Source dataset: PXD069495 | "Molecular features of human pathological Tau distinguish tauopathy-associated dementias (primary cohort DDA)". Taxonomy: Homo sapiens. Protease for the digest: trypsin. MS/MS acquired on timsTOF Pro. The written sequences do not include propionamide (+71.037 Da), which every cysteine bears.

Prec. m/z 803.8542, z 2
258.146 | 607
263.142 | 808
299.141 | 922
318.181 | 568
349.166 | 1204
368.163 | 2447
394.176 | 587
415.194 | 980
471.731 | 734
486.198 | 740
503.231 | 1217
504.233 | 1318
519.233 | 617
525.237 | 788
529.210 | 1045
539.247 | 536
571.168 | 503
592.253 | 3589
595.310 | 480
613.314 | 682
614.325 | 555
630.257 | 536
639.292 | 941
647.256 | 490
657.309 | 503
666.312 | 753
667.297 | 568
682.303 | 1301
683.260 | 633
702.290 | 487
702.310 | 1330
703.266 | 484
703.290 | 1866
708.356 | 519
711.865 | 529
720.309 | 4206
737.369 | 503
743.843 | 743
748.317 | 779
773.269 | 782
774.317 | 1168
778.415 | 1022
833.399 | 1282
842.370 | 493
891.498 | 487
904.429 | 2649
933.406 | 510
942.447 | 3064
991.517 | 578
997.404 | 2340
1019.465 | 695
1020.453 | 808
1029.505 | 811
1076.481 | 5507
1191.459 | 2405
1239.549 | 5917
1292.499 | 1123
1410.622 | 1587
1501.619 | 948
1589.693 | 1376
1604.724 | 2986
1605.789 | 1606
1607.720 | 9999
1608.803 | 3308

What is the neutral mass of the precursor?
1605.694 Da, where the mass equals 2 times (m/z − 1.00728).

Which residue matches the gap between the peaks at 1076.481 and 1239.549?
The peaks are 163.068 apart, matching tyrosine (Y) with residue mass 163.063.

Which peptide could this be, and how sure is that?
- FGYYGDALQQDCR [firm]

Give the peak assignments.
y2 = 349.166 | b3 = 368.163 | y4 = 592.253 | y5-H2O = 702.290 | b6 = 703.266 | y5-NH3 = 703.290 | y5 = 720.309 | b7 = 774.317 | y6 = 833.399 | y7 = 904.429 | y8 = 1019.465 | y9 = 1076.481 | y10 = 1239.549

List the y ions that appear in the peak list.
y2, y4, y5, y6, y7, y8, y9 and y10.